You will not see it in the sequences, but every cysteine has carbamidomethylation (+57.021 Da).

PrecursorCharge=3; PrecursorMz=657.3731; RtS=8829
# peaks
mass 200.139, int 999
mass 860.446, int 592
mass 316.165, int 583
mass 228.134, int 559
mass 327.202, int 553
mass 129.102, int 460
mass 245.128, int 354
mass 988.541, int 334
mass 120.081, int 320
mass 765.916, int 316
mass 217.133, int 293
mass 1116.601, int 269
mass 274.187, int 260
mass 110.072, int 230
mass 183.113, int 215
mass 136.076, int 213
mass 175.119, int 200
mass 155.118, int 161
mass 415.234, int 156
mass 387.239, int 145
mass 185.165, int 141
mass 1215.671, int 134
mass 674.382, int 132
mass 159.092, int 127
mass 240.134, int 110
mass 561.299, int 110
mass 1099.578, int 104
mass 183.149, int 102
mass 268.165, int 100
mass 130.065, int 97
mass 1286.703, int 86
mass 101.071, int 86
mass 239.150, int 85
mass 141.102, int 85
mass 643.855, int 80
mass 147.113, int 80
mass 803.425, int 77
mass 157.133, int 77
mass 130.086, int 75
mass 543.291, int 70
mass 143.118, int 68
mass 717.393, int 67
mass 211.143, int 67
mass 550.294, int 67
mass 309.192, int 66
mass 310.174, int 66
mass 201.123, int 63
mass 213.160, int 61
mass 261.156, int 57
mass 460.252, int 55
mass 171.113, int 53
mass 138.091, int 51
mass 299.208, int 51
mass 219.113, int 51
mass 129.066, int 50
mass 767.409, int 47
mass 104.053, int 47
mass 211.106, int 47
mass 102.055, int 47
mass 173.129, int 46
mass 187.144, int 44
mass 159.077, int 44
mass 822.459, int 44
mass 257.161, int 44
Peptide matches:
  NLVIPFAVQKGELTGEVR: secure
Modified residues: none
Elemental formula: C89H148N24O26
Calculated monoisotopic mass: 1969.0997 Da
Precursor mass error: -1.1 ppm
Protein's organism: Homo sapiens
Measured neutral mass: 1969.097 Da
Labelled peaks:
175.119: y1
274.187: y2
460.252: y4
561.299: y5
674.382: y6
803.425: y7
860.446: y8
988.541: y9
1116.601: y10
1215.671: y11
1286.703: y12
643.855: y12^2
717.393: y13^2
765.916: y14^2
822.459: y15^2
228.134: b2
327.202: b3
257.161: y2-NH3
543.291: y5-H2O
1099.578: y10-NH3
550.294: y10-NH3^2
211.106: b2-NH3
309.192: b3-H2O
310.174: b3-NH3
200.139: a2
299.208: a3
143.118: int. AV-CO
159.077: int. TG
171.113: int. AV
183.149: int. IP-CO
185.165: int. LV-CO
211.143: int. IP
213.160: int. LV
217.133: int. PF-CO
219.113: int. FA
245.128: int. PF
316.165: int. PFA
415.234: int. PFAV
101.071: imm. Q
102.055: imm. E
120.081: imm. F

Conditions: In terms of species, the sample is from Homo sapiens. Fragmented using HCD.